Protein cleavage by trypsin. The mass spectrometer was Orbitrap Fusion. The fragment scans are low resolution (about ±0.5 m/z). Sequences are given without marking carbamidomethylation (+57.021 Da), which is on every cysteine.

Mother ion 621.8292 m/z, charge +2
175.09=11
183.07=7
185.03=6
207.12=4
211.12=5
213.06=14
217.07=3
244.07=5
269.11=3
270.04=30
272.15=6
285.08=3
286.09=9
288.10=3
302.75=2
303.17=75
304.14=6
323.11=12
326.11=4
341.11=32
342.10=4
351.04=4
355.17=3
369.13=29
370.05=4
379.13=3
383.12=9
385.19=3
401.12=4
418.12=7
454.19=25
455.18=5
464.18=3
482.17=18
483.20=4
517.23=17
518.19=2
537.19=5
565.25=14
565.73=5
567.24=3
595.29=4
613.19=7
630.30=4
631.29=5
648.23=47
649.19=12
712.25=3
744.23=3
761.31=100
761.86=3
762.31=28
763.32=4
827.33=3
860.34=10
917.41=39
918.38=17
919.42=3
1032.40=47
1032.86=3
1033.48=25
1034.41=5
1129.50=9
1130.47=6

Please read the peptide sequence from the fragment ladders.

From precursor m/z 621.8292 and charge 2+, the neutral mass comes to 1241.644 Da.

y series, read from the C-terminus, beginning at water plus a proton (19.018):
y1 175.09: +156.07 = R
y2 303.17: +128.08 = K/Q
y3 418.12: +114.95 = D
y4 517.23: +99.11 = V
y5 648.23: +131.00 = M
y6 761.31: +113.08 = L/I
y7 860.34: +99.03 = V
y8 917.41: +57.07 = G
y9 1032.40: +114.99 = D
y10 1129.50: +97.10 = P
Gap between the last y ion and the whole peptide (MH+): 113.15 = L/I

b series (read from the N-terminus; start 1.007, a proton):
b2 211.12: +210.11 = a gap that could be L/I + P
b3 326.11: +114.99 = D
b4 383.12: +57.01 = G
b5 482.17: +99.05 = V
b6 595.29: +113.12 = L/I

Assigned peptide LPDGVIMVDQR, theoretical mass 1241.644 Da. The steps do not tell L from I or K from Q, so the letters chosen there are not shown by the ladders.

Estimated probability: 99%
Fragment ions: 761.31 (y6), 303.17 (y2), 1032.40 (y9), 648.23 (y5), 917.41 (y8), 454.19 (a5), 482.17 (b5), 918.38 (y8 iso1), 517.23 (y4), 565.25 (y10++), 649.19 (y5 iso1), 175.09 (y1), 860.34 (y7), 383.12 (b4), 1129.50 (y10), 286.09 (y2-NH3), 183.07 (a2), 418.12 (y3), 1130.47 (y10 iso1), 631.29 (y5-NH3), 211.12 (b2), 401.12 (y3-NH3), 326.11 (b3), 483.20 (b5 iso1), 595.29 (b6), 630.30 (y5-H2O), 567.24 (a6), 285.08 (y2-H2O), 464.18 (b5-H2O), 744.23 (y6-NH3), 355.17 (a4), 518.19 (y4 iso1)